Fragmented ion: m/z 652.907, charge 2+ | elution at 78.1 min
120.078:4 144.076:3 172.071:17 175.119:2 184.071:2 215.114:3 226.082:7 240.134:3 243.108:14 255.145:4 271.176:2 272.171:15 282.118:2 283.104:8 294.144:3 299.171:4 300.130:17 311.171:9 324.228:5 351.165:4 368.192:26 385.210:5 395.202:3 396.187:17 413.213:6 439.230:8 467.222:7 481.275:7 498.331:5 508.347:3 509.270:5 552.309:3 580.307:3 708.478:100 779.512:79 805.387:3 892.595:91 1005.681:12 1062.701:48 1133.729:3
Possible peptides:
1. NGAGLLAPILIPR	99%
PTMs: none; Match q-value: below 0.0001; Observed mass: 1303.799 Da; Order not shown by the fragments: N1-G2, P8-I11
Identified fragments: 144.08 a2 | 172.07 b2 | 175.12 y1 | 215.11 a3 | 226.08 b3-NH3 | 243.11 b3 | 255.15 y2-NH3 | 272.17 y2 | 282.12 b4-H2O | 283.10 b4-NH3 | 299.17 internal GAGL | 300.13 b4 | 324.23 internal PIL | 395.20 b5-H2O | 396.19 b5-NH3 | 413.21 b5 | 509.27 b6-NH3 | 580.31 b7-NH3 | 708.48 y6 | 779.51 y7 | 892.60 y8 | 1005.68 y9 | 1062.70 y10 | 1133.73 y11

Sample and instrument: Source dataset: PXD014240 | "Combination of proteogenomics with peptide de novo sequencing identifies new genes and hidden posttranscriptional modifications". Biological source: Sordaria macrospora. The sample: strain: R19027 (wild type); genotype: wild type; genome: PRJNA391581; material: mycelium; time: 7 days; medium: BMM liquid medium; method: trypsin digestion, pH 8. The digesting enzyme was trypsin.